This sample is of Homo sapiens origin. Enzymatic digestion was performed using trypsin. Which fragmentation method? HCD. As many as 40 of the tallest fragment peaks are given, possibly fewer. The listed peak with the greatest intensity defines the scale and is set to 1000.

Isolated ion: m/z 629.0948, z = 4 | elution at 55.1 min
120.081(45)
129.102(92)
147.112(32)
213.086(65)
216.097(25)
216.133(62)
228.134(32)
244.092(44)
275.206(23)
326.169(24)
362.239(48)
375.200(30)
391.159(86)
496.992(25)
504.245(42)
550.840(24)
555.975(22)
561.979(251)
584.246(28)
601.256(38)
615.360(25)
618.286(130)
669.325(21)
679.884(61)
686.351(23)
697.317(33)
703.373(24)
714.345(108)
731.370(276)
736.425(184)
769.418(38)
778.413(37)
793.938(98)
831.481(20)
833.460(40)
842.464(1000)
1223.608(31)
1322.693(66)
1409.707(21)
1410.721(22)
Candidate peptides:
* NEFLNLVPDIEEIRPSSVVSKK - 0.99
Mods: none; Elemental formula: C112H185N29O36; Calculated mass: 2512.3537 Da; Intensity explained: 88%; Bonds covered: 14 of 21; Source protein: Kinesin-like protein KIF1B (KIF1B, O60333); Location: 1684-1705; Order taken from the database: N1-E2, I13-V19
Matched peaks: 147.112 y1, 275.206 y2, 362.239 y3, 550.840 y10++, 615.360 y11++, 679.884 y12++, 736.425 y13++, 793.938 y14++, 842.464 y15++, 561.979 y15+++, 244.092 b2, 391.159 b3, 504.245 b4, 618.286 b5, 731.370 b6, 129.102 y1-H2O, 833.460 y15-H2O++, 601.256 b5-NH3, 714.345 b6-NH3, 216.097 a2, 703.373 a6, 213.086 internal PD, 216.133 internal SK, 228.134 internal LN, 326.169 internal PDI, 375.200 internal FLN, 120.081 imm. F